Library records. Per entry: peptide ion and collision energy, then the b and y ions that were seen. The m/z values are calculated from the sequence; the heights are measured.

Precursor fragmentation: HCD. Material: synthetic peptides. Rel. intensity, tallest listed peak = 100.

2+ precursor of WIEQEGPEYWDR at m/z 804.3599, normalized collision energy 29
175.119	27	y1
290.146	16	y2
300.171	27	b2
429.213	14	b3
433.196	3	y6^2
476.225	23	y3
557.272	5	b4
639.289	24	y4
686.314	7	b5
768.331	4	y5
865.384	34	y6
922.405	100	y7
1051.448	42	y8
1179.506	32	y9
1308.549	80	y10
1421.633	6	y11

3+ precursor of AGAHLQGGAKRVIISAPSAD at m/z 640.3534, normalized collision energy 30
134.045	23	y1
205.082	31	y2
292.114	5	y3
337.162	14	b4
389.167	57	y4
450.246	14	b5
460.204	4	y5
524.294	4	b11^2
573.828	5	b12^2
578.305	10	b6
630.370	13	b13^2
686.912	17	b14^2
730.428	18	b15^2
763.385	3	b9
765.947	100	b16^2
791.949	1	y16^2
814.473	3	b17^2
857.989	27	b18^2
893.508	5	b19^2

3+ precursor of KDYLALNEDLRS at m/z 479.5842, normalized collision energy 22
106.050	2	y1
244.129	3	b2
262.151	8	y2
296.160	5	b5^2
310.156	2	y5^2
352.703	5	b6^2
367.177	20	y6^2
375.235	23	y3
407.193	4	b3
409.724	3	b7^2
423.719	10	y7^2
459.238	1	y8^2
474.245	9	b8^2
490.262	35	y4
520.277	23	b4
591.314	100	b5
619.305	33	y5
666.351	3	b11^2
704.398	32	b6
733.348	40	y6
818.441	7	b7
846.432	2	y7

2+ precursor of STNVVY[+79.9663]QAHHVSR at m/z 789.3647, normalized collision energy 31
175.119	12	y1
189.087	3	b2
262.151	26	y2
303.130	36	b3
361.219	22	y3
402.198	44	b4
498.278	51	y4
501.267	8	b5
539.235	14	y8^2
588.769	34	y9^2
635.337	41	y5
638.303	30	y10^2
695.325	38	y11^2
706.374	31	y6
744.296	7	b6
745.849	8	y12^2
834.433	37	y7
943.392	4	b8
1077.463	100	y8
1080.451	11	b9
1176.531	79	y9
1217.510	8	b10
1275.599	10	y10
1316.578	9	b11
1389.642	4	y11

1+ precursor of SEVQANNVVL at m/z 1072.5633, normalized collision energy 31
217.082	66	b2
316.150	60	b3
444.209	60	b4
515.246	57	b5
629.289	36	b6
743.332	77	b7
842.400	100	b8

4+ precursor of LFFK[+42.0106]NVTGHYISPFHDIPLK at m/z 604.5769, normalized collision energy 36
147.113	49	y1
260.197	18	y2
261.160	36	b2
357.250	100	y3
361.713	10	y6^2
470.334	25	y4
483.774	9	y8^2
527.290	12	y9^2
585.361	13	y5
665.364	4	y11^2
722.420	18	y6
733.893	11	y12^2
812.928	5	y14^2
862.462	5	y15^2
869.488	10	y7
919.483	13	y16^2
966.541	29	y8
973.483	11	b16^2
1004.536	4	y17^2
1053.573	32	y9
1166.657	18	y10
1329.720	14	y11

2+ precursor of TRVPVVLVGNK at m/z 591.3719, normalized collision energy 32
147.113	28	y1
258.156	11	b2
261.156	33	y2
318.177	72	y3
326.711	6	b6^2
357.224	11	b3
383.253	22	b7^2
417.246	33	y4
530.330	17	y5
553.346	22	b5
629.398	6	y6
652.414	78	b6
765.498	100	b7
825.519	17	y8
864.567	67	b8
921.588	44	b9
924.588	11	y9
1035.631	28	b10